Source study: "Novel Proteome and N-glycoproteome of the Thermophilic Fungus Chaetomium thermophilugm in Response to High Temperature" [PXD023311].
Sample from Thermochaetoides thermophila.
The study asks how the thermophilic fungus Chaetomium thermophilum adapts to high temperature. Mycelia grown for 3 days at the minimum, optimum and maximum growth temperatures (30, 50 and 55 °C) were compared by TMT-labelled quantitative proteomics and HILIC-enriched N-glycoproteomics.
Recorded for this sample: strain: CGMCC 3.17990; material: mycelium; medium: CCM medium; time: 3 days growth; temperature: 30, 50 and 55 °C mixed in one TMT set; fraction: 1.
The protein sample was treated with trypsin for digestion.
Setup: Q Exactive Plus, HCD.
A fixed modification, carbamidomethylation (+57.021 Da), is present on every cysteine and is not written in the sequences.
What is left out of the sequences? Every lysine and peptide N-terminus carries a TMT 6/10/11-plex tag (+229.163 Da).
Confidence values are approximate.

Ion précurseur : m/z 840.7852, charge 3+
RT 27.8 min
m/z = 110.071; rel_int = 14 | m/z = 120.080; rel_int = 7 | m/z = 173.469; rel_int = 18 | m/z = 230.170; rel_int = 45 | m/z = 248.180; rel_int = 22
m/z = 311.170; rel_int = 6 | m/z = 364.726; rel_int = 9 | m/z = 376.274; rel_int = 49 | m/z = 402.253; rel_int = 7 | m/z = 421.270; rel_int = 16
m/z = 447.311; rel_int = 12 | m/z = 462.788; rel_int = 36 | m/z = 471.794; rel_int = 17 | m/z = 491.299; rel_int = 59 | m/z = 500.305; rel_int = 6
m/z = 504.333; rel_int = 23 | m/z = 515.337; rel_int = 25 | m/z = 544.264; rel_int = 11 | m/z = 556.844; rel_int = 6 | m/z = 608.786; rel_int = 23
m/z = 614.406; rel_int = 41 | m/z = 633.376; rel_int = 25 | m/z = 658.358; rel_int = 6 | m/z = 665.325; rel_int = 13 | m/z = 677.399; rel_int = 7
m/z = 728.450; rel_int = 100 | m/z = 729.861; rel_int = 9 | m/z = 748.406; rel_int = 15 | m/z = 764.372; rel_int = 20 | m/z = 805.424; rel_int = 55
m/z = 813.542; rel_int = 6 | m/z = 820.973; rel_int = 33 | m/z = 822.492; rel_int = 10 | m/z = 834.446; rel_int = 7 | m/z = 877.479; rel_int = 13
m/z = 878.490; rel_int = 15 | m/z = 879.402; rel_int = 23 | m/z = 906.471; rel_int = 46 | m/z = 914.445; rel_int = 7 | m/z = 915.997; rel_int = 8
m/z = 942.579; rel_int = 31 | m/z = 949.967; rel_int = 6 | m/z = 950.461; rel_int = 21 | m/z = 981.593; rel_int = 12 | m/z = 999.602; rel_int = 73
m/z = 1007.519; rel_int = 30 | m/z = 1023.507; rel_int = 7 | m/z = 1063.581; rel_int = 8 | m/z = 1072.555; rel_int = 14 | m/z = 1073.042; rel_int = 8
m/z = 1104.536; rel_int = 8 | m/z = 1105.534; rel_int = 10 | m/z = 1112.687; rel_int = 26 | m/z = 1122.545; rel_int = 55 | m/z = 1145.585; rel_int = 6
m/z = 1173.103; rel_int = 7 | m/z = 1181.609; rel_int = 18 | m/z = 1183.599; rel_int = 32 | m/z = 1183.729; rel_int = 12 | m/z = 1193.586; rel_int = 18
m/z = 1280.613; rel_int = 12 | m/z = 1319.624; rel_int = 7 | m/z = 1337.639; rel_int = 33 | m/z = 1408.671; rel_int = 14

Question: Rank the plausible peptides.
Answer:
1. ATLVNLTGLAGSAN(+0.98)TTGDEQK [high, 99%]

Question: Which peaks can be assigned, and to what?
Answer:
  230.170 intact tag
  376.274 y1+
  402.253 b2+
  504.333 y2+
  515.337 b3+
  614.406 b4+
  633.376 y3+
  728.450 b5+
  748.406 y4+
  805.424 y5+
  906.471 y6+
  942.579 b7+
  981.593 b8-H2O+
  999.602 b8+
  1007.519 y7+
  1104.536 y8-H2O+
  1105.534 y8-H2O+ isotope
  1112.687 b9+
  1122.545 y8+
  1183.729 b10+
  1193.586 y9+
  1280.613 y10+
  1319.624 y11-H2O+
  1337.639 y11+
  1408.671 y12+

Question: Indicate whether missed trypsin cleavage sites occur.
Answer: None present.